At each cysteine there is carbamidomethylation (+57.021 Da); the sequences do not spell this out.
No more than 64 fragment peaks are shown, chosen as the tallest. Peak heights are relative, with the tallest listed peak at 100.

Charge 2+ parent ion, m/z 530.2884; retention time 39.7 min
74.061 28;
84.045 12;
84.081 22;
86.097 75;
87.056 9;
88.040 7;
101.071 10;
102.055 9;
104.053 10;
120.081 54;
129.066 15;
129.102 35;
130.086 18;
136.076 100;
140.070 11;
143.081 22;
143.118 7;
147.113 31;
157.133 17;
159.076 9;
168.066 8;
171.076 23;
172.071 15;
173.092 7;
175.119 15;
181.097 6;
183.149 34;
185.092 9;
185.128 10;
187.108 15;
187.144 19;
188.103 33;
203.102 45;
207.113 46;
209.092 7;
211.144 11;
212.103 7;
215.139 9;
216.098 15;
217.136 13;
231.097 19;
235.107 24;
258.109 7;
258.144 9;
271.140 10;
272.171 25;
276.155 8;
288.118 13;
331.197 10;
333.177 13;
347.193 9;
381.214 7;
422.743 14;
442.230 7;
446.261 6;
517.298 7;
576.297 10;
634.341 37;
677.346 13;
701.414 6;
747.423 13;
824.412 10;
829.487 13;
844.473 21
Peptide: NTPISTIGEK
Match probability: 0.90
Alternative assignments: n/a
PTMs: none | Formula: C45H78N12O17 | Monoisotopic mass: 1058.5608 Da | Mass error: +1.4 ppm | Bonds covered: 7 of 9
Annotation:
147.113	y1
276.155	y2
333.177	y3
446.261	y4
634.341	y6
747.423	y7
844.473	y8
422.743	y8 2+
216.098	b2
129.102	y1-H2O
130.086	y1-NH3
258.144	y2-H2O
87.056	a1
188.103	a2
74.061	imm(T)
84.045	imm(E-H2O)
84.081	imm(K-NH3)
86.097	imm(L/I)
102.055	imm(E)

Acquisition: Recorded for this sample: organism: human gut metagenome; material: feces. Proteolysis was carried out with trypsin. Mass spectrometer used: Q Exactive HF.